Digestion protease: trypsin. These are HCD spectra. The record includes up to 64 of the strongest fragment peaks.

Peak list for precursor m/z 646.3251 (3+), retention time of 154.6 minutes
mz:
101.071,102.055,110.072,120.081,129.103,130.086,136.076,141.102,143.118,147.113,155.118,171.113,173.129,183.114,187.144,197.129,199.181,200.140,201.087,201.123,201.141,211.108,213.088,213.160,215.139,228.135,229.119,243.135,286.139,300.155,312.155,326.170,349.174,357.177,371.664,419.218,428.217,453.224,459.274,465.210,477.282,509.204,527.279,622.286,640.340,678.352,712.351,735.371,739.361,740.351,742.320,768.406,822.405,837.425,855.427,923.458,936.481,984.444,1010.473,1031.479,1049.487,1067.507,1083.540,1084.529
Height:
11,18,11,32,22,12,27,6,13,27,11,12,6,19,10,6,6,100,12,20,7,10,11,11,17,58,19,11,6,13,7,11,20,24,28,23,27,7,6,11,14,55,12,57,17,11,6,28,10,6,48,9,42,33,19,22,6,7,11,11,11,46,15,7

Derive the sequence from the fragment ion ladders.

Precursor record: m/z 646.3251 | charge 3+ | neutral mass 1935.953 Da.

y ladder as read from the C-terminus, with water plus a proton (19.018) as the base:
y1 147.113: +128.095 = K
y3 349.174: +202.061 = a gap that may be A + M, or D + S (this step gives no order)
y4 509.204: +160.030 = C(+57.02)
y5 622.286: +113.082 = L/I
y6 735.371: +113.085 = L/I
y7 822.405: +87.034 = S
y8 923.458: +101.053 = T
y9 1010.473: +87.015 = S
y10 1067.507: +57.034 = G
Delta mass, final y ion to intact peptide (MH+): 869.45 = residues not identified by this step

Start at 1.007 (a proton) and follow the b series from the N-terminus:
b2 228.135: +227.128 = a gap that may be A + R, or L/I + N, or Q + V (this step gives no order)
b3 357.177: +129.042 = E
b4 428.217: +71.040 = A
b5 527.279: +99.062 = V

Between the cleavages of b 527.279 and y 1067.507, by the precursor mass: 343.18 = residues not identified by this step

Putting the steps together: [227.128]EAV[343.18]GSTSLLC[+57.0215][202.061]K. This is not a full sequence. L stands for leucine or isoleucine, which have the same mass.

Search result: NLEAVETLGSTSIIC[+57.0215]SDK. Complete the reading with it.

NL accounts for the 227.128 gap (calc. 227.127).
ETL accounts for the 343.18 gap (calc. 343.174).
SD accounts for the 202.061 gap (calc. 202.059).
Calculated mass 1935.946 Da; observed 1935.953 Da.

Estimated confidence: 0.99
Ion assignments: 200.14: a2; 228.14: b2; 622.29: y5; 509.20: y4; 1067.51: y10; 822.41: y7; 735.37: y6; 147.11: y1; 428.22: b4; 357.18: b3; 129.10: y1-H2O; 923.46: y8; 349.17: y3; 201.12: internal SI; 229.12: internal VE; 183.11: internal SI-H2O; 855.43: y16++; 102.06: Imm-E; 215.14: internal TL; 143.12: internal AV-CO; 300.16: internal EAV; 171.11: internal AV; 201.09: internal EA; 527.28: b5; 130.09: y1-NH3; 243.14: internal LE; 1049.49: y10-H2O; 1010.47: y9; 739.36: b7-H2O; 187.14: internal TL-CO; 211.11: b2-NH3; 201.14: a2 iso1; 453.22: y8-H2O++; 740.35: b7-NH3; 197.13: internal TL-H2O; 173.13: internal SI-CO